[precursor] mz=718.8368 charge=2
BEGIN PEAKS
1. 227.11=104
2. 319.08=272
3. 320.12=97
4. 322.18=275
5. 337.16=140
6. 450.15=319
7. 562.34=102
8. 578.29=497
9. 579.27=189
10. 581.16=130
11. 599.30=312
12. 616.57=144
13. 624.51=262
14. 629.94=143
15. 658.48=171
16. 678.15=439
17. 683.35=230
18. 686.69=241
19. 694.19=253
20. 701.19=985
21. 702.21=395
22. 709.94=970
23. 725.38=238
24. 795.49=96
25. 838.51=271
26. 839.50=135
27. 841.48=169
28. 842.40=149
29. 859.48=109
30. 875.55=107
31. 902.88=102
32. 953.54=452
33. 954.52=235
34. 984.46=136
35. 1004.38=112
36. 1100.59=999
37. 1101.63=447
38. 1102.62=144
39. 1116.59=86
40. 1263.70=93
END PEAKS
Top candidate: [+42.0106]-FM[+15.9949]FDLFQQFR
ID confidence: low
Measured neutral mass: 1435.659 Da
Interpreted peaks: 319.08 -> b2-H2O, 322.18 -> y2, 337.16 -> b2, 450.15 -> y3, 578.29 -> y4, 579.27 -> y4 iso1, 581.16 -> b4-H2O, 599.30 -> b4, 624.51 -> y9++, 709.94 -> precursor-H2O++, 725.38 -> y5, 838.51 -> y6, 839.50 -> y6 iso1, 841.48 -> b6-H2O, 859.48 -> b6, 953.54 -> y7, 954.52 -> y7 iso1, 1100.59 -> y8, 1101.63 -> y8 iso1

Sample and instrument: The sample was digested using trypsin. Measured on LTQ Orbitrap Velos. MS2 resolution: low (0.5 m/z tolerance).